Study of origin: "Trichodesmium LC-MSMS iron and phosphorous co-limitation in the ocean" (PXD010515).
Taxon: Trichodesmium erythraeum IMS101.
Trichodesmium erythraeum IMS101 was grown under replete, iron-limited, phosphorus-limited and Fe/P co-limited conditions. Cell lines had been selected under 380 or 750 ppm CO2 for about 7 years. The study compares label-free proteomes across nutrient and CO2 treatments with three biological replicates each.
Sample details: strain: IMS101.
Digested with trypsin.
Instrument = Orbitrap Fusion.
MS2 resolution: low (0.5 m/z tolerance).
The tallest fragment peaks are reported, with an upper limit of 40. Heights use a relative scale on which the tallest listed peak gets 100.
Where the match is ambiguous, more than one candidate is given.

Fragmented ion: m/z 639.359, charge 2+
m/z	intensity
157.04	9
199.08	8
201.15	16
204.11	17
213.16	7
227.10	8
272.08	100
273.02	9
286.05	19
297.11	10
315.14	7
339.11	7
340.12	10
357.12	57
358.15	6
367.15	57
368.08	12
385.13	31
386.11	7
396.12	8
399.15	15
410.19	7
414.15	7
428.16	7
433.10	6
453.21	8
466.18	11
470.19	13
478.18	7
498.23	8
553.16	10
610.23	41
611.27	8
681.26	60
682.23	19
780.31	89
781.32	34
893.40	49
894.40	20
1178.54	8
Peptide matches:
#1 VGDIIVAGSVYGK, 0.99
Elemental formula: C58H96N14O18
Explained intensity: 79%
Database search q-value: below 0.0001
From protein: Translation initiation factor IF-2 (infB, Q10XM3)
Protein positions: 764-776
Protein's organism: Trichodesmium erythraeum
Precursor neutral mass: 1276.703 Da
What each peak is: y2 (204.11), y3 (367.15), y4 (466.18), y5 (553.16), y6 (610.23), y7 (681.26), y8 (780.31), y9 (893.40), y12 (1178.54), b2 (157.04), b3 (272.08), b4 (385.13), b5 (498.23), a4 (357.12), a5 (470.19), y3 isotope (368.08), b4 isotope (386.11), y6 isotope (611.27), y7 isotope (682.23), y8 isotope (781.32), y9 isotope (894.40)